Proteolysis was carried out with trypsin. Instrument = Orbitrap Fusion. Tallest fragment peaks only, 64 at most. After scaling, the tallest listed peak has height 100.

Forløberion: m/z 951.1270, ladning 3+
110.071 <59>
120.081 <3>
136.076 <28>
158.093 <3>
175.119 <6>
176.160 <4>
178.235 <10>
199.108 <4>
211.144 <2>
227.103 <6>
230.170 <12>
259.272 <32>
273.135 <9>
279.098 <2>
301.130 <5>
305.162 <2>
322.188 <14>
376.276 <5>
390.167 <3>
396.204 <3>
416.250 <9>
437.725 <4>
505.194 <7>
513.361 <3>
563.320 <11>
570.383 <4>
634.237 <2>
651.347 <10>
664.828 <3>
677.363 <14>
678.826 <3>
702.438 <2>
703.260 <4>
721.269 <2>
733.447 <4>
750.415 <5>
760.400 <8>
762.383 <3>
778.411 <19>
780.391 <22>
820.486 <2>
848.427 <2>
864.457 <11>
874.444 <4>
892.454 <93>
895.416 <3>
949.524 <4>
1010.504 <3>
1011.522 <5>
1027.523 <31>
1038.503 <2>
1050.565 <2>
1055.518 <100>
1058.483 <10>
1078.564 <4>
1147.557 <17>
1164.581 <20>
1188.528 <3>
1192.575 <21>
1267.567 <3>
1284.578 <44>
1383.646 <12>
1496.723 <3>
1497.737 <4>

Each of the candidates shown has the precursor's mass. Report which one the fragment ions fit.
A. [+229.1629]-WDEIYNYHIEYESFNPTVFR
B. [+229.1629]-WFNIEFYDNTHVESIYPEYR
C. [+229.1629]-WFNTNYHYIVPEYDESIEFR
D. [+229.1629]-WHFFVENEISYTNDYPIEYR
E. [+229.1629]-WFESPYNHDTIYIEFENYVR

C fits best. Ion matches (b and y): 3 for A, 4 for B, 16 for C, 3 for D and 3 for E.

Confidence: 0.99
Labelled peaks: 110.07 is immonium H, 120.08 is immonium F, 136.08 is immonium Y, 158.09 is y1-NH3, 175.12 is y1, 199.11 is internal-PE-CO, 227.10 is internal-PE, 230.17 is whole tag, 273.14 is internal-YH-CO, 279.10 is internal-YD, 301.13 is internal-YH, 305.16 is y2-NH3, 322.19 is y2, 390.17 is internal-PEY, 416.25 is b1, 505.19 is internal-PEYD, 563.32 is b2, 634.24 is internal-PEYDE, 651.35 is y5, 677.36 is b3, 721.27 is internal-PEYDES, 750.42 is a4, 760.40 is b4-H2O, 762.38 is y6-H2O, 778.41 is b4, 780.39 is y6, 864.46 is a5, 874.44 is b5-H2O, 892.45 is b5, 895.42 is y7, 1027.52 is a6, 1055.52 is b6, 1058.48 is y8, 1164.58 is a7, 1192.58 is b7, 1284.58 is y10, 1383.65 is y11, 1496.72 is y12, 1497.74 is y12 M+1